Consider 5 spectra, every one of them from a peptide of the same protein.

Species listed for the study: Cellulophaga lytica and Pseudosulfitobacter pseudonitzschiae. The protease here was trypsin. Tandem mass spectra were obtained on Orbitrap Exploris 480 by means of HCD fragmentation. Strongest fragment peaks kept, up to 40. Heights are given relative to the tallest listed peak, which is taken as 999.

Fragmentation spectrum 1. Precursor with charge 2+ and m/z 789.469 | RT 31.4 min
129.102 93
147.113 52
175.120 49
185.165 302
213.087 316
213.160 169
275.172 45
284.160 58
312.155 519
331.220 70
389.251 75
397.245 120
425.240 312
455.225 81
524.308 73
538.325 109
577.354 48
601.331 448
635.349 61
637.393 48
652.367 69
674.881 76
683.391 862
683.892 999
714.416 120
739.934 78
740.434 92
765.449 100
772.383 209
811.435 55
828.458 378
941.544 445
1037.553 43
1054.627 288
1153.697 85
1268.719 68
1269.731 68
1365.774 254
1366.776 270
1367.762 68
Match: VLPDVIINLPDNKK
Probability: 99%
Fragment ions:
m/z 129.102: y1-H2O
m/z 147.113: y1
m/z 185.165: a2
m/z 213.087: internal-PD
m/z 213.160: b2
m/z 312.155: internal-PDV
m/z 389.251: y3
m/z 397.245: a4
m/z 425.240: b4
m/z 455.225: internal-PDNK
m/z 524.308: b5
m/z 538.325: internal-PDVII
m/z 577.354: y10 2+
m/z 601.331: y5
m/z 637.393: b6
m/z 652.367: internal-PDVIIN
m/z 674.881: y12-NH3 2+
m/z 683.391: y12 2+
m/z 683.892: y12 2+ 13C
m/z 714.416: y6
m/z 739.934: y13 2+
m/z 740.434: y13 2+ 13C
m/z 811.435: y7-NH3
m/z 828.458: y7
m/z 941.544: y8
m/z 1054.627: y9
m/z 1153.697: y10
m/z 1268.719: y11
m/z 1269.731: y11 13C
m/z 1365.774: y12
m/z 1366.776: y12 13C

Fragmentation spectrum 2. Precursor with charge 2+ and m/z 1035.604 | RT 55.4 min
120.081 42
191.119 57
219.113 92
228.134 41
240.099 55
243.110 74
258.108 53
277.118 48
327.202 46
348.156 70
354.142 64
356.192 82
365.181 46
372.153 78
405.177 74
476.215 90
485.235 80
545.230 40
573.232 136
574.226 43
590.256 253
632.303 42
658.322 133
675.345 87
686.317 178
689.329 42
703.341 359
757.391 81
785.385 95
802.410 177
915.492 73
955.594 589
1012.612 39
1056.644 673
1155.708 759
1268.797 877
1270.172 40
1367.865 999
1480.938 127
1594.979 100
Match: AFEQNIVIVTPATLLATLR
Probability: 99%
Fragment ions:
m/z 120.081: imm F
m/z 191.119: a2
m/z 219.113: b2
m/z 228.134: internal-NI
m/z 240.099: internal-EQ-H2O
m/z 243.110: internal-QN
m/z 258.108: internal-EQ
m/z 277.118: internal-FE
m/z 327.202: internal-NIV
m/z 348.156: b3
m/z 354.142: internal-EQN-H2O
m/z 356.192: internal-QNI
m/z 372.153: internal-EQN
m/z 405.177: internal-FEQ
m/z 476.215: b4
m/z 485.235: internal-EQNI
m/z 573.232: b5-NH3
m/z 590.256: b5
m/z 675.345: a6
m/z 686.317: b6-NH3
m/z 703.341: b6
m/z 785.385: b7-NH3
m/z 802.410: b7
m/z 915.492: b8
m/z 955.594: y9
m/z 1056.644: y10
m/z 1155.708: y11
m/z 1268.797: y12
m/z 1367.865: y13
m/z 1480.938: y14
m/z 1594.979: y15

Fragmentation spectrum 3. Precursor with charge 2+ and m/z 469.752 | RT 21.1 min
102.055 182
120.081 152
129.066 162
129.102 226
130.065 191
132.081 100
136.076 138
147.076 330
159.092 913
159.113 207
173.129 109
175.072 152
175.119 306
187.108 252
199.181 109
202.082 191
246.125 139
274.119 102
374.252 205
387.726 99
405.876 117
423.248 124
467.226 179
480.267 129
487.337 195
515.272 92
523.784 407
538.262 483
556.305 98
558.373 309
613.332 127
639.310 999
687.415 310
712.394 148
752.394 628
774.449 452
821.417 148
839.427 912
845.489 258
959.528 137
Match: VSLTAYER
Probability: 99%
Fragment ions:
m/z 102.055: imm E
m/z 136.076: imm Y
m/z 159.113: a2
m/z 175.119: y1
m/z 187.108: b2
m/z 467.226: y3
m/z 538.262: y4
m/z 639.310: y5
m/z 752.394: y6
m/z 821.417: y7-H2O
m/z 839.427: y7

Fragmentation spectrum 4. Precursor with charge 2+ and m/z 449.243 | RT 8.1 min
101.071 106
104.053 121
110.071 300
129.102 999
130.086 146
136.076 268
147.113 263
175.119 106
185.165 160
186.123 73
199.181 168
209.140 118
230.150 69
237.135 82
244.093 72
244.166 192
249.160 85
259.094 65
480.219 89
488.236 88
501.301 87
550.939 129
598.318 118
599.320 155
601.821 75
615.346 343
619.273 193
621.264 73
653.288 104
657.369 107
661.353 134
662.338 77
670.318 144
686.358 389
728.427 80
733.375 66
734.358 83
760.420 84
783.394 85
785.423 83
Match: HVDQLSAK
Probability: 99%
Fragment ions:
m/z 101.071: imm Q
m/z 110.071: imm H
m/z 129.102: y1-H2O
m/z 130.086: y1-NH3
m/z 147.113: y1
m/z 209.140: a2
m/z 237.135: b2
m/z 480.219: b4
m/z 661.353: y6
m/z 760.420: y7
Further peaks fit a co-eluting peptide: TKEEMINEKPK (3+), giving b2 230.150, y2 244.166, b4 488.236, y4 501.301, y5 615.346, b5 619.273, y6 728.427

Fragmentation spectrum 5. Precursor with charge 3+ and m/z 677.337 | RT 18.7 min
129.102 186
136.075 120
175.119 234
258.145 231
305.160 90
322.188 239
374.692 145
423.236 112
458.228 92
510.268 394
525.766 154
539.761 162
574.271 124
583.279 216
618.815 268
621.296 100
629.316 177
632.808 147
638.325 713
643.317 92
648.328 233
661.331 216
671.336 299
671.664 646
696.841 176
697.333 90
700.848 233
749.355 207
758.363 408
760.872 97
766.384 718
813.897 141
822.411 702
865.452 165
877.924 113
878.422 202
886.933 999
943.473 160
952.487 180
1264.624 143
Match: SGLEKDREYSVQQSFTR
Probability: 99%
Fragment ions:
m/z 136.075: imm Y
m/z 175.119: y1
m/z 258.145: b3
m/z 374.692: y6-H2O 2+
m/z 423.236: y3
m/z 458.228: b8 2+
m/z 510.268: y4
m/z 539.761: b9 2+
m/z 574.271: b10-H2O 2+
m/z 583.279: b10 2+
m/z 621.296: y5-NH3
m/z 629.316: y15 3+
m/z 632.808: b11 2+
m/z 638.325: y5
m/z 648.328: y16 3+
m/z 671.336: prec-H2O 3+
m/z 671.664: prec-NH3 3+
m/z 696.841: b12 2+
m/z 700.848: y11 2+
m/z 749.355: y6-NH3
m/z 758.363: y12 2+
m/z 760.872: b13 2+
m/z 766.384: y6
m/z 813.897: y13-NH3 2+
m/z 822.411: y13 2+
m/z 865.452: y7
m/z 877.924: b15 2+
m/z 878.422: y14-NH3 2+
m/z 886.933: y14 2+
m/z 943.473: y15 2+
m/z 952.487: y8
m/z 1264.624: b11

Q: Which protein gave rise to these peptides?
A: RmuC-domain protein (Celly_0157, F0RGG7, Cellulophaga lytica).

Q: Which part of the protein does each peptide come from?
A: SGLEKDREYSVQQSFTR (210-226), VLPDVIINLPDNKK (232-245), VSLTAYER (252-259), HVDQLSAK (283-290), AFEQNIVIVTPATLLATLR (328-346).

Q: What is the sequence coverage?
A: 66 of its 443 residues (15%).